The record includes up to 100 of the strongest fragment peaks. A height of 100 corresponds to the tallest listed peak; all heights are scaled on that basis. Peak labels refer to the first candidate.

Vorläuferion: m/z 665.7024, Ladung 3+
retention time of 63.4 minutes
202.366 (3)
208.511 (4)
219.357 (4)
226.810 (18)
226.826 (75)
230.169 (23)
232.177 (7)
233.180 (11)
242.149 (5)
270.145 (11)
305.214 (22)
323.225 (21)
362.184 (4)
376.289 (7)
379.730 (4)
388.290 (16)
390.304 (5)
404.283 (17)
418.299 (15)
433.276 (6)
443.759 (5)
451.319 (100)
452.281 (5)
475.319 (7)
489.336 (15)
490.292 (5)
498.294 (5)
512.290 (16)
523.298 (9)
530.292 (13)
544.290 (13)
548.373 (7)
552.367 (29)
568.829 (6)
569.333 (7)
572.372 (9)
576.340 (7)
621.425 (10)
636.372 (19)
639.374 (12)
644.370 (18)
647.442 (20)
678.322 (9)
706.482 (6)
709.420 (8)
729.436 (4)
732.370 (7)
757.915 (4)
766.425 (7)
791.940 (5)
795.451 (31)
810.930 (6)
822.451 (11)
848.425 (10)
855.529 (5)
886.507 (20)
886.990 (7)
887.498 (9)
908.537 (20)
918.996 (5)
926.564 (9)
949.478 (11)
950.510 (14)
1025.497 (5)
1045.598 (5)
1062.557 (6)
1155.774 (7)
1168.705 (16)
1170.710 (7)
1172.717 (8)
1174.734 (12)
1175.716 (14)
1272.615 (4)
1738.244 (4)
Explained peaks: tag ion at 305.21; a1 at 390.30; b1 at 418.30; y1 at 451.32; b2 at 489.34; y6²⁺ at 523.30; b6²⁺ at 544.29; y2 at 552.37; b3-CH4SO at 572.37; b3 at 636.37; p-CH4SO³⁺ at 644.37; y4 at 795.45; b4 at 822.45; b5-CH4SO at 886.51; y5 at 908.54; b5 at 950.51; y6 at 1045.60
Sequence: [TMTpro]-LAM[Oxidation]WQHLENTK[TMTpro]
Certainty: firm, 99%
PTMs: a TMTpro tag on the N-terminus, oxidation on M3 and a TMTpro tag on K11 | Elemental formula: C77[13C]14H145N19[15N]4O24S | Calculated monoisotopic mass: 1994.0905 Da | Precursor mass error: -2.5 ppm | Explained intensity: 39% | Observed mass: 1994.085 Da | Order not shown by the fragments: E8-N9

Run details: Protease for the digest: trypsin. MS used: Orbitrap Fusion Lumos.